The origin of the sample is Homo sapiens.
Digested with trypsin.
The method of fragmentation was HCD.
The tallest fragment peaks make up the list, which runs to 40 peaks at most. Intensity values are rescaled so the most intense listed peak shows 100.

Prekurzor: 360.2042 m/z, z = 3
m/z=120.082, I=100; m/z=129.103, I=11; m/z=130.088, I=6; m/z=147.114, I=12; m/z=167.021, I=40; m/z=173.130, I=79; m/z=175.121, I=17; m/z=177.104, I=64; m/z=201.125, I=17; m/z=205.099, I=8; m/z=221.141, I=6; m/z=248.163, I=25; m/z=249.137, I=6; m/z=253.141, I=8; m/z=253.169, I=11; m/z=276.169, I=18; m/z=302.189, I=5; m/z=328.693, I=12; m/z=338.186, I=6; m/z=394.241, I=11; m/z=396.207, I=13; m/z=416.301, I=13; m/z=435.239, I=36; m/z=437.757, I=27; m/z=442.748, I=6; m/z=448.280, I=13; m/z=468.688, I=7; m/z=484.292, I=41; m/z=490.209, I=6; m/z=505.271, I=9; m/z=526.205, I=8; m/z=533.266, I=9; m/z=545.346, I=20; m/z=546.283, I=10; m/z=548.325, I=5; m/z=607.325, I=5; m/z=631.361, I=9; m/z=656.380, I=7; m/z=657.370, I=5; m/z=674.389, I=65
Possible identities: {"GFSLEEKLR": "almost certain, 99%"}
PTMs: none | Chemical formula: C48H79N13O15 | Monoisotopic mass: 1077.5819 Da | Species: Homo sapiens | Observed mass: 1077.591 Da
Peak identities: {"immonium F": 120.082, "internal SL-CO": 173.130, "y1": 175.121, "a2": 177.104, "internal SL": 201.125, "b2": 205.099, "y5-H2O^2": 328.693, "y6^2": 394.241, "b7^2": 396.207, "y3": 416.301, "y7^2": 437.757, "y4": 545.346, "y5-H2O": 656.380, "y5": 674.389}